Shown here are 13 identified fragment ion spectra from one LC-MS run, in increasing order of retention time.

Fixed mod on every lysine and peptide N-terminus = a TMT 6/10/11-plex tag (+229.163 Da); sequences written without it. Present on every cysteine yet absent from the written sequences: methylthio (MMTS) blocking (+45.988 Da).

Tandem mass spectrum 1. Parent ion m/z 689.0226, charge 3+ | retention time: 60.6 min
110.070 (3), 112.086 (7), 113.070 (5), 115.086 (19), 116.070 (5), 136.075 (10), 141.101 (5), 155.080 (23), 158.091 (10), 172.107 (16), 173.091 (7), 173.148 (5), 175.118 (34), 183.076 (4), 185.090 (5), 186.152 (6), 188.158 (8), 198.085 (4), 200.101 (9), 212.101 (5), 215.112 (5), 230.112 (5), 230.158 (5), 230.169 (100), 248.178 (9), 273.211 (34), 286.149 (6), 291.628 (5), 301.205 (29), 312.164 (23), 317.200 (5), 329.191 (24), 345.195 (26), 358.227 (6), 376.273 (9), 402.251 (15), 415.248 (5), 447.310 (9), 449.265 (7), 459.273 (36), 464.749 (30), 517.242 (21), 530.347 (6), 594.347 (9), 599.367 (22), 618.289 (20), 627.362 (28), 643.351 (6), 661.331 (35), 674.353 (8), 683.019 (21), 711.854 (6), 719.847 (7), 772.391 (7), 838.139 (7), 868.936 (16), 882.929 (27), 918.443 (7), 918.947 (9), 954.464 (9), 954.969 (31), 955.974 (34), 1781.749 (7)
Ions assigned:
175.118 → y(1)
329.191 → y(3)
643.351 → y(7)
772.391 → y(8)
464.749 → y(9)^2
719.847 → y(15)^2
882.929 → y(19)^2
301.205 → b(1)
402.251 → b(2)
459.273 → b(3)
627.362 → b(5)
711.854 → b(13)^2
868.936 → b(17)^2
158.091 → y(1)-NH3
215.112 → y(2)-NH3
312.164 → y(3)-NH3
273.211 → a(1)
599.367 → a(5)
683.019 → p-H2O^3
112.086 → immonium R-NH3
230.169 → cleaved tag
Call: ATGPAPGPSGDRETAAAPGR
Certainty: 90%
Other candidates: nothing close
Theoretical neutral mass: 2064.0551 Da
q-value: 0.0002

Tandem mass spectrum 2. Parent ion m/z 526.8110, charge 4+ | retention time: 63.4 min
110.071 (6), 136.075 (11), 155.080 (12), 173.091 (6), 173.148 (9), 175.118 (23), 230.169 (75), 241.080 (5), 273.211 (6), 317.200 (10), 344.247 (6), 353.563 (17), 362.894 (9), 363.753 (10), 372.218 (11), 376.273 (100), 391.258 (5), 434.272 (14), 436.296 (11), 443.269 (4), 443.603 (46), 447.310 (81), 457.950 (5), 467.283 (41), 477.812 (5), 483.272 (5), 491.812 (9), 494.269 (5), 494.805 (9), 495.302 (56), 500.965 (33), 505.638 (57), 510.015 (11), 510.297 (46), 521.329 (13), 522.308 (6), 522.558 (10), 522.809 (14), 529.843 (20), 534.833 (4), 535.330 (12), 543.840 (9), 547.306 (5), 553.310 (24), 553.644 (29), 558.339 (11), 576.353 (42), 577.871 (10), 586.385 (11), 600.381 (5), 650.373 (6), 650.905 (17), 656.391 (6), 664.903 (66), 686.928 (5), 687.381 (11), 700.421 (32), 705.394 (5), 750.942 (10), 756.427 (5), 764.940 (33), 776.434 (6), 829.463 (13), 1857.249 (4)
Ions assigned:
376.273 → y(1)
447.310 → y(2)
576.353 → y(3)
705.394 → y(4)
776.434 → y(5)
436.296 → b(3)^2
543.840 → b(5)^2
362.894 → b(5)^3
600.381 → b(6)^2
664.903 → b(7)^2
443.603 → b(7)^3
700.421 → b(8)^2
467.283 → b(8)^3
764.940 → b(9)^2
510.297 → b(9)^3
829.463 → b(10)^2
553.310 → b(10)^3
558.339 → y(3)-H2O
687.381 → y(4)-H2O
363.753 → b(2)-NH3^2
491.812 → b(4)-NH3^2
534.833 → b(5)-H2O^2
535.330 → b(5)-NH3^2
656.391 → b(7)-NH3^2
756.427 → b(9)-NH3^2
522.308 → p-H2O^4
522.558 → p-NH3^4
230.169 → cleaved tag
522.809 → p-NH3^4+i
553.644 → b(10)^3+i
Call: RKQQSLEAEEAK
Certainty: 99%
Other candidates: nothing close
Theoretical neutral mass: 2103.2257 Da
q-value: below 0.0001

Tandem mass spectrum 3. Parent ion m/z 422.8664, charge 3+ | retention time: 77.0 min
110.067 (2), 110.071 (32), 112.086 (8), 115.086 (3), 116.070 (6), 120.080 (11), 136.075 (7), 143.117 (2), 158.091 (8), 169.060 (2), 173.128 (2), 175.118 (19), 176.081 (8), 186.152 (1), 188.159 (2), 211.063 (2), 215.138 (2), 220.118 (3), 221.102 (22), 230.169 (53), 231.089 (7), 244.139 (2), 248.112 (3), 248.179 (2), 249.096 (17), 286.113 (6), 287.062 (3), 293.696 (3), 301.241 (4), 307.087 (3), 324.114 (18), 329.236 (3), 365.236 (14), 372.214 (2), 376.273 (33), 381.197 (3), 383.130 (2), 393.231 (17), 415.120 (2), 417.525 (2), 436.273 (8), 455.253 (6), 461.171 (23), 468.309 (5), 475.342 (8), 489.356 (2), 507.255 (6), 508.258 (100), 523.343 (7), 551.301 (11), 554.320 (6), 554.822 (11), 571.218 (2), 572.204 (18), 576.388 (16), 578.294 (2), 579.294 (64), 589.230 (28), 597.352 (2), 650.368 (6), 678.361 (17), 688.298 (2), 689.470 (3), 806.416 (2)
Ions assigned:
175.118 → y(1)
324.114 → y(2)
461.171 → y(3)
231.089 → y(3)^2
589.230 → y(4)
688.298 → y(5)
393.231 → b(1)
508.258 → b(2)
579.294 → b(3)
678.361 → b(4)
806.416 → b(5)
158.091 → y(1)-NH3
307.087 → y(2)-NH3
571.218 → y(4)-H2O
572.204 → y(4)-NH3
365.236 → a(1)
551.301 → a(3)
650.368 → a(4)
287.062 → internal HC
415.120 → internal QHC
110.071 → immonium H
112.086 → immonium R-NH3
136.075 → immonium Y
230.169 → cleaved tag
Call: YDAVQHCR
Certainty: 99%
Other candidates: nothing close
Theoretical neutral mass: 1265.5848 Da
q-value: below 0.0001

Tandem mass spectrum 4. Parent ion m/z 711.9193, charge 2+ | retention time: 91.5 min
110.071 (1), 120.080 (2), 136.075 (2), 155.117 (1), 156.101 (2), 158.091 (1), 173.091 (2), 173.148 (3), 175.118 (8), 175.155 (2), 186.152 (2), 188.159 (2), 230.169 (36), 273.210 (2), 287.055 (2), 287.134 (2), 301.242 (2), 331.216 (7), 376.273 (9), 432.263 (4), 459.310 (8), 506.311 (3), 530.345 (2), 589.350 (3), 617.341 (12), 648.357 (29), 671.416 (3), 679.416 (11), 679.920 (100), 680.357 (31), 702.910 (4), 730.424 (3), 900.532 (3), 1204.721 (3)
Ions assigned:
376.273 → y(1)
331.216 → b(1)
432.263 → b(2)
617.341 → b(4)
730.424 → b(5)
900.532 → b(7)
459.310 → y(2)-CH4SO
530.345 → y(3)-CH4SO
589.350 → a(4)
679.920 → p-CH4SO^2
702.910 → p-H2O^2
230.169 → cleaved tag
Call: TTGQIVAM(ox)K
Certainty: 90%
Other candidates: nothing close
Theoretical neutral mass: 1421.8318 Da
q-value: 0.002

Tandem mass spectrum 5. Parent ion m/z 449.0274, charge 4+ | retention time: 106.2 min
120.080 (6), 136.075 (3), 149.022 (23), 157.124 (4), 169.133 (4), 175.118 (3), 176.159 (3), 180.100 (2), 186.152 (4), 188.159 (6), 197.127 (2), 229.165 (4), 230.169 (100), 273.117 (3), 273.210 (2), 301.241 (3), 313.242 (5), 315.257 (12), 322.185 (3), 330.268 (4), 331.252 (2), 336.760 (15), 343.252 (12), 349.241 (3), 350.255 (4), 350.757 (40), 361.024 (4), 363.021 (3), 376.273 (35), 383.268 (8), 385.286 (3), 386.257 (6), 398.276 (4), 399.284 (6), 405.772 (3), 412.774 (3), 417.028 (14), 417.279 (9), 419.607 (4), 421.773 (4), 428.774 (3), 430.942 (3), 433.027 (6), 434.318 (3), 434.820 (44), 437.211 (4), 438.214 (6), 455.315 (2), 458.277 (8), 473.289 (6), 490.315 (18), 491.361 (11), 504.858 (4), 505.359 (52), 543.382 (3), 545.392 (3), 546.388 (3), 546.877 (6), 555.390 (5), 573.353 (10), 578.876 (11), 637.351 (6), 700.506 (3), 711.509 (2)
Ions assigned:
376.273 → y(1)
490.315 → y(2)
637.351 → y(3)
343.252 → b(1)
700.506 → b(2)
350.757 → b(2)^2
399.284 → b(3)^2
505.359 → b(5)^2
578.876 → b(6)^2
473.289 → y(2)-NH3
573.353 → y(3)-CH4SO
315.257 → a(1)
433.027 → p-CH4SO^4
230.169 → cleaved tag
Call: IKPVLM(ox)M(ox)NK
Certainty: 99%
Other candidates: nothing close
Theoretical neutral mass: 1792.0923 Da
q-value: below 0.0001

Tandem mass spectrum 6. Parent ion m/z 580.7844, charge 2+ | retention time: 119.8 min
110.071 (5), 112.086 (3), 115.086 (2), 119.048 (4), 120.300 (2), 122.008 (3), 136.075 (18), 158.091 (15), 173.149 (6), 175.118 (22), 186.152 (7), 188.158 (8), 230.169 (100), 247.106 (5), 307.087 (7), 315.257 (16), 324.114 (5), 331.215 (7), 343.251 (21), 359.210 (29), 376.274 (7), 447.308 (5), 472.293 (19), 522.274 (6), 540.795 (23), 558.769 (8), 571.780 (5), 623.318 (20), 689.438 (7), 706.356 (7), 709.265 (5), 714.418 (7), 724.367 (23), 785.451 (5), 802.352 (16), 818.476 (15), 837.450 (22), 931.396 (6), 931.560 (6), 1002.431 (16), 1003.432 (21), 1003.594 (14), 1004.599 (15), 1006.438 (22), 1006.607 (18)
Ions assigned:
175.118 → y(1)
324.114 → y(2)
802.352 → y(6)
359.210 → b(1)
522.274 → b(2)
623.318 → b(3)
724.367 → b(4)
837.450 → b(5)
158.091 → y(1)-NH3
307.087 → y(2)-NH3
706.356 → b(4)-H2O
331.215 → a(1)
571.780 → p-H2O^2
112.086 → immonium R-NH3
136.075 → immonium Y
230.169 → cleaved tag
Call: EYTTICR
Certainty: 99%
Other candidates: nothing close
Theoretical neutral mass: 1159.5569 Da
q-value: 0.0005

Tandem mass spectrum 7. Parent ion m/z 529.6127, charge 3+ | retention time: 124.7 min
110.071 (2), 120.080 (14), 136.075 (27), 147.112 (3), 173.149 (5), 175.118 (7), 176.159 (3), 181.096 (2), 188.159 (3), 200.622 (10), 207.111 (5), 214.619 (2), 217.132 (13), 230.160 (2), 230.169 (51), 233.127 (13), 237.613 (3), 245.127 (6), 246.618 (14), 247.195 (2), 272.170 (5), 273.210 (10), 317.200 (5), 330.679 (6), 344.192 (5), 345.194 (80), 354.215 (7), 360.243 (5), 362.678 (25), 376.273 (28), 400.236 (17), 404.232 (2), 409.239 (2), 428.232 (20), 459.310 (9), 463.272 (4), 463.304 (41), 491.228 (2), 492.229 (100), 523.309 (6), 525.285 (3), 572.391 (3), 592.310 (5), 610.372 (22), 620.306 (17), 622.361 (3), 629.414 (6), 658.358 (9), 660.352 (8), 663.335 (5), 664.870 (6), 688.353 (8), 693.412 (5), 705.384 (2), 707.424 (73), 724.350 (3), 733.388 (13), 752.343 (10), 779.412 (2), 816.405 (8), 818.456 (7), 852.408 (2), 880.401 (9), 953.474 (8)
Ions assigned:
376.273 → y(1)
463.304 → y(2)
610.372 → y(3)
707.424 → y(4)
354.215 → y(4)^2
345.194 → b(1)
492.229 → b(2)
752.343 → b(4)
880.401 → b(5)
818.456 → y(5)-NH3
409.239 → y(5)-H2O^2
428.232 → b(2)-CH4SO
525.285 → b(3)-CH4SO
816.405 → b(5)-CH4SO
317.200 → a(1)
724.350 → a(4)
852.408 → a(5)
217.132 → internal PF-CO
245.127 → internal PF
120.080 → immonium F
136.075 → immonium Y
230.169 → cleaved tag
Call: DM(ox)PYQPFSK
Certainty: 99%
Other candidates: nothing close
Theoretical neutral mass: 1585.8216 Da
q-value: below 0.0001
Probable co-eluting peptide: SSSEIYGLM(ox)K, 3+, precursor 530.29. Ions: b(2) 404.232, y(2) 523.309, b(4) 620.306, y(4) 693.412, b(5) 733.388, b(7) 953.474

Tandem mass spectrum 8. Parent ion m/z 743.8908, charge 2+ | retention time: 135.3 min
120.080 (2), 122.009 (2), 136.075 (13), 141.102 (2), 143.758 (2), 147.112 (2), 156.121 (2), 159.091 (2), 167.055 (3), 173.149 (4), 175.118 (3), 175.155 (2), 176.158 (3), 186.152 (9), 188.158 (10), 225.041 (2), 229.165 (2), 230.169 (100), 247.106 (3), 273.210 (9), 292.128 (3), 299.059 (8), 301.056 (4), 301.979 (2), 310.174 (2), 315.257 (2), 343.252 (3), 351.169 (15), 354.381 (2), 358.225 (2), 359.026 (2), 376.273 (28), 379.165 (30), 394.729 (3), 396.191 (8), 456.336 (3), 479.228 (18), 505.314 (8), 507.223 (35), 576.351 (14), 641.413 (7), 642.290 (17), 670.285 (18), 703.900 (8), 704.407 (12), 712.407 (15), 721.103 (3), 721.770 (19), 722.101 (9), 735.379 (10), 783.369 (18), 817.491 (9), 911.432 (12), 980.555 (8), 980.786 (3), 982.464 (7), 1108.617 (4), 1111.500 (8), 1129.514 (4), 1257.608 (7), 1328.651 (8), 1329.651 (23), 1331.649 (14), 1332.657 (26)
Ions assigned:
376.273 → y(1)
505.314 → y(2)
576.351 → y(3)
704.407 → y(4)
817.491 → y(5)
980.555 → y(6)
1108.617 → y(7)
379.165 → b(1)
507.223 → b(2)
670.285 → b(3)
783.369 → b(4)
911.432 → b(5)
982.464 → b(6)
1111.500 → b(7)
351.169 → a(1)
479.228 → a(2)
642.290 → a(3)
735.379 → p-NH3^2
292.128 → internal QY
136.075 → immonium Y
230.169 → cleaved tag
Call: CQYLQAEK
Certainty: 99%
Other candidates: nothing close
Theoretical neutral mass: 1485.7726 Da
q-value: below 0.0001

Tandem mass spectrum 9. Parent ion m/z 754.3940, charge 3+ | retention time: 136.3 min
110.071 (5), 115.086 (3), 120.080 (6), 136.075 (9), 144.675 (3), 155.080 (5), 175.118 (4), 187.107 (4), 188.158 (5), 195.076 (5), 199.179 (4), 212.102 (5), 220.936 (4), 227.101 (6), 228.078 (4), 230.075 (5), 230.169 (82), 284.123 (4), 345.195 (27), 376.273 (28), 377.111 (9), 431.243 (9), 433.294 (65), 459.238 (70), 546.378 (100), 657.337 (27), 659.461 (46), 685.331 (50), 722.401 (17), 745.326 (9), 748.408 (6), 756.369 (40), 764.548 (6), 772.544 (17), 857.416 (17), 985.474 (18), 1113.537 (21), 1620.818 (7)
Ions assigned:
376.273 → y(1)
433.294 → y(2)
546.378 → y(3)
659.461 → y(4)
772.544 → y(5)
345.195 → b(1)
459.238 → b(2)
685.331 → b(4)
756.369 → b(5)
857.416 → b(6)
985.474 → b(7)
1113.537 → b(8)
431.243 → a(2)
657.337 → a(4)
212.102 → internal NP
227.101 → internal PE
230.075 → internal ND
377.111 → internal M(ox)ND
230.169 → cleaved tag
Call: DNPEATQQM(ox)NDLIIGK
Certainty: 99%
Other candidates: nothing close
Theoretical neutral mass: 2260.1775 Da
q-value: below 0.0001

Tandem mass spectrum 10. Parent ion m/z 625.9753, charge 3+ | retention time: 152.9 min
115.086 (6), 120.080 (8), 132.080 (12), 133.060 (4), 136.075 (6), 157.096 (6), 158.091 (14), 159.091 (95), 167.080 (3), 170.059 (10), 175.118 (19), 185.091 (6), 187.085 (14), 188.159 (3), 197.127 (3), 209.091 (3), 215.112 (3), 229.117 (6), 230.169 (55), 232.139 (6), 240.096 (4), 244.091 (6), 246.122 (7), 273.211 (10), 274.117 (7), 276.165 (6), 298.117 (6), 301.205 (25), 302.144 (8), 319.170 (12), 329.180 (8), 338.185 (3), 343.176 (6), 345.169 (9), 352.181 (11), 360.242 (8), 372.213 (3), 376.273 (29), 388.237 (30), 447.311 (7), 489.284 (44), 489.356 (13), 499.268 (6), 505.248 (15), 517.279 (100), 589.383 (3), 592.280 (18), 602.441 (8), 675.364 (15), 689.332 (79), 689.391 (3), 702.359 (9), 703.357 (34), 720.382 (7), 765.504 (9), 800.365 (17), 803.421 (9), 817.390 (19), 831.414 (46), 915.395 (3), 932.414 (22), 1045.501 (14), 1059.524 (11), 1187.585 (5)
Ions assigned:
175.118 → y(1)
232.139 → y(2)
319.170 → y(3)
505.248 → y(4)
592.280 → y(5)
689.332 → y(6)
345.169 → y(6)^2
817.390 → y(7)
932.414 → y(8)
1045.501 → y(9)
301.205 → b(1)
388.237 → b(2)
517.279 → b(3)
703.357 → b(4)
831.414 → b(5)
1059.524 → b(7)
1187.585 → b(8)
158.091 → y(1)-NH3
215.112 → y(2)-NH3
302.144 → y(3)-NH3
800.365 → y(7)-NH3
915.395 → y(8)-NH3
499.268 → b(3)-H2O
273.211 → a(1)
360.242 → a(2)
489.284 → a(3)
675.364 → a(4)
803.421 → a(5)
157.096 → internal PS-CO
167.080 → internal PS-H2O
185.091 → internal PS
229.117 → internal LD
244.091 → internal DQ
246.122 → internal SW-CO
274.117 → internal SW
159.091 → immonium W
230.169 → cleaved tag
Call: ASEWQLDQPSWSGR
Certainty: 99%
Other candidates: nothing close
Theoretical neutral mass: 1874.9114 Da
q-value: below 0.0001

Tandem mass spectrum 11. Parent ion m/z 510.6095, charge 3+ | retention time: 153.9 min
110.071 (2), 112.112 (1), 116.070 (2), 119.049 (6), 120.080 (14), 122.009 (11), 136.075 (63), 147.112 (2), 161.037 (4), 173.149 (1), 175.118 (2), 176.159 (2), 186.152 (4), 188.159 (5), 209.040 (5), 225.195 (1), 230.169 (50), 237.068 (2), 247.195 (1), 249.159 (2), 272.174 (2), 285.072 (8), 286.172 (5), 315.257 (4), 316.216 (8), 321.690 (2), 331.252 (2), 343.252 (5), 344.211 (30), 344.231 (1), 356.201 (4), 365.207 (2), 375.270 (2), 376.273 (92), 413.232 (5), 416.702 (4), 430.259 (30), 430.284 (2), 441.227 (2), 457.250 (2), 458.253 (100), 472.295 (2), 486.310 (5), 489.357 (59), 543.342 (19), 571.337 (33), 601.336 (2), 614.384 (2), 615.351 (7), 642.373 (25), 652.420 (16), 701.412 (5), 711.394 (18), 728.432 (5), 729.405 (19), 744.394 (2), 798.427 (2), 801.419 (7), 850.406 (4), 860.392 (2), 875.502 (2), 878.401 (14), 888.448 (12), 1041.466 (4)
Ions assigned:
376.273 → y(1)
489.357 → y(2)
652.420 → y(3)
801.419 → y(4)
888.448 → y(5)
344.211 → b(1)
458.253 → b(2)
571.337 → b(3)
642.373 → b(4)
729.405 → b(5)
878.401 → b(6)
1041.466 → b(7)
441.227 → b(2)-NH3
711.394 → b(5)-H2O
860.392 → b(6)-H2O
316.216 → a(1)
430.259 → a(2)
543.342 → a(3)
701.412 → a(5)
850.406 → a(6)
136.075 → immonium Y
230.169 → cleaved tag
Call: NNLASCYLK
Certainty: 99%
Other candidates: nothing close
Theoretical neutral mass: 1528.8148 Da
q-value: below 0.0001

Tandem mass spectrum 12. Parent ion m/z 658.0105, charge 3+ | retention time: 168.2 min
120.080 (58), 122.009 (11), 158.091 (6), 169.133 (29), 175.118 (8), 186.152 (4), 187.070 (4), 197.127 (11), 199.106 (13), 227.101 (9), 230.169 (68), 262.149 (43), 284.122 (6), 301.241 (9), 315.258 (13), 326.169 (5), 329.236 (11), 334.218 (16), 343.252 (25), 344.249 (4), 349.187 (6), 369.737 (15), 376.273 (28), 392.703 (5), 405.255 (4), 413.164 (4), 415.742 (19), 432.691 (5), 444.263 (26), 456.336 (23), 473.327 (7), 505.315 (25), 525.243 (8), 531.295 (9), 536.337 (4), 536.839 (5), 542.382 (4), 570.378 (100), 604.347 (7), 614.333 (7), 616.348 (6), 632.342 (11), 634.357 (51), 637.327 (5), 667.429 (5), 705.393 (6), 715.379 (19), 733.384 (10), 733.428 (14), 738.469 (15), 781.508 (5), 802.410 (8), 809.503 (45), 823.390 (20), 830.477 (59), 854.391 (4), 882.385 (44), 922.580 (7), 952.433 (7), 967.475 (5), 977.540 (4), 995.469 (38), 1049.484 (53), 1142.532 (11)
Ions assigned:
376.273 → y(1)
505.315 → y(2)
634.357 → y(3)
733.428 → y(4)
830.477 → y(5)
415.742 → y(5)^2
977.540 → y(6)
329.236 → b(1)
444.263 → b(2)
531.295 → b(3)
632.342 → b(4)
733.384 → b(5)
882.385 → b(6)
995.469 → b(7)
1142.532 → b(8)
616.348 → y(3)-H2O
614.333 → b(4)-H2O
715.379 → b(5)-H2O
301.241 → a(1)
604.347 → a(4)
705.393 → a(5)
854.391 → a(6)
967.475 → a(7)
169.133 → internal PV-CO
197.127 → internal PV
326.169 → internal PVE
120.080 → immonium F
230.169 → cleaved tag
Call: VDSTTCLFPVEEK
Certainty: 99%
Other candidates: nothing close
Theoretical neutral mass: 1971.0099 Da
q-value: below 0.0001
Probable co-eluting peptide: ILNPAAIPEGQFIDSR, 3+, precursor 657.37. Ions: y(1) 175.118, y(2) 262.149, b(2) 456.336, b(3) 570.378, y(5) 637.327, b(4) 667.429, b(5) 738.469, b(6) 809.503

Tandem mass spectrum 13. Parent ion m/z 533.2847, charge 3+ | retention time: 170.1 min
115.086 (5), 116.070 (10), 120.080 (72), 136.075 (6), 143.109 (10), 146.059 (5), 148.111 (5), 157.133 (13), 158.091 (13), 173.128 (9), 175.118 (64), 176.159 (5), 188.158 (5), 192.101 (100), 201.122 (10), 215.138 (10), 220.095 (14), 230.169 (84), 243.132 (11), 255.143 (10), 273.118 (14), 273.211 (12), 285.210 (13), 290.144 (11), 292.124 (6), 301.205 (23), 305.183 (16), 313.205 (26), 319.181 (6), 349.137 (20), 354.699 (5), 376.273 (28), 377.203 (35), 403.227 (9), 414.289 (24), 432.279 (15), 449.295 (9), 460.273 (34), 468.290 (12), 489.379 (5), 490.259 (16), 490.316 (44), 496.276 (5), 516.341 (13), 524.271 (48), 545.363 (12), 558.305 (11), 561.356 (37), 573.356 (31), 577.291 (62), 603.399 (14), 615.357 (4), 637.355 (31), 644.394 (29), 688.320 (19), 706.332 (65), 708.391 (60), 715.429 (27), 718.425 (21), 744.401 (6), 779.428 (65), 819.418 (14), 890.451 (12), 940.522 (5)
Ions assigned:
175.118 → y(1)
290.144 → y(2)
403.227 → y(3)
490.259 → y(4)
577.291 → y(5)
706.332 → y(6)
819.418 → y(7)
890.451 → y(8)
377.203 → b(1)
524.271 → b(2)
637.355 → b(3)
708.391 → b(4)
779.428 → b(5)
158.091 → y(1)-NH3
273.118 → y(2)-NH3
688.320 → y(6)-H2O
460.273 → b(2)-CH4SO
573.356 → b(3)-CH4SO
644.394 → b(4)-CH4SO
715.429 → b(5)-CH4SO
496.276 → a(2)
173.128 → internal SL-CO
201.122 → internal SL
215.138 → internal LE-CO
243.132 → internal LE
120.080 → immonium F
230.169 → cleaved tag
Call: M(ox)FLAALESSLDR
Certainty: 99%
Other candidates: nothing close
Theoretical neutral mass: 1596.8384 Da
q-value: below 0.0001

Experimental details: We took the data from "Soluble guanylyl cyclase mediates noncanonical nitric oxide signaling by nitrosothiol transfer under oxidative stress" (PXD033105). Species in the dataset: Mus musculus and Rattus norvegicus. Proteins digested with trypsin, TMT 10-plex labelled, pooled, high-pH RP fractionated; biotinylated (formerly S-nitrosated) peptides enriched by avidin affinity; nano-LC C18 on Orbitrap, data-dependent CID MS/MS. Protein digestion was performed with trypsin. Instrument: Q Exactive HF.